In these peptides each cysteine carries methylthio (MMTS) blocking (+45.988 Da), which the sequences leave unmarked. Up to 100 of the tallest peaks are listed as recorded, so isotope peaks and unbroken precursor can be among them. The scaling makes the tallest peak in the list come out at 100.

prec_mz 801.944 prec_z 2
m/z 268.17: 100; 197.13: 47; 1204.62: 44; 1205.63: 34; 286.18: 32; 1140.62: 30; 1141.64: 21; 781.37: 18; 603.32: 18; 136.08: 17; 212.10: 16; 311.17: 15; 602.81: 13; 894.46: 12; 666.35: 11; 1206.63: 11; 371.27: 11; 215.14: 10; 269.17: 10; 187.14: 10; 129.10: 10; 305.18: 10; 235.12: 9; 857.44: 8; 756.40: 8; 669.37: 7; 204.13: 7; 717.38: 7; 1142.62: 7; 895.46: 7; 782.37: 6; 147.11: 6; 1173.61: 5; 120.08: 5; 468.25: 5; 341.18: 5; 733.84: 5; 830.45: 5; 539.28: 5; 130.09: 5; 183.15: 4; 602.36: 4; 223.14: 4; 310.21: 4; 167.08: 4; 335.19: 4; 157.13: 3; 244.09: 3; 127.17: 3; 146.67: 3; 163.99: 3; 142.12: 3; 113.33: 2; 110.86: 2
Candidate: LTALPNVLDM[Oxidation]TLTGK (99%)
PTMs: oxidation on M10 | Elemental formula: C70H123N17O23S | Intensity explained: 75% | Cleavages seen: 9 of 14 | Precursor neutral mass: 1601.873 Da
Matched peaks: b3-H2O at 268.17, b2-H2O at 197.13, y11 at 1204.62, y11 isotope at 1205.63, b3 at 286.18, y11-CH4SO at 1140.62, y7 at 781.37, y11^2+ isotope at 603.32, internal PN at 212.10, internal PNV at 311.17, y11^2+ at 602.81, y8 at 894.46, y6 at 666.35, y11 2nd isotope at 1206.63, b2 at 215.14, b3-H2O isotope at 269.17, a2 at 187.14, y1-H2O at 129.10, y3 at 305.18, y2 at 204.13, y7-CH4SO at 717.38, y8 isotope at 895.46, y7 isotope at 782.37, y1 at 147.11, internal PNVLD at 539.28, y1-NH3 at 130.09

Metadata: The sample material stems from Diaphorina citri. Digestion was done with trypsin. Measurements were performed with Q Exactive as the instrument.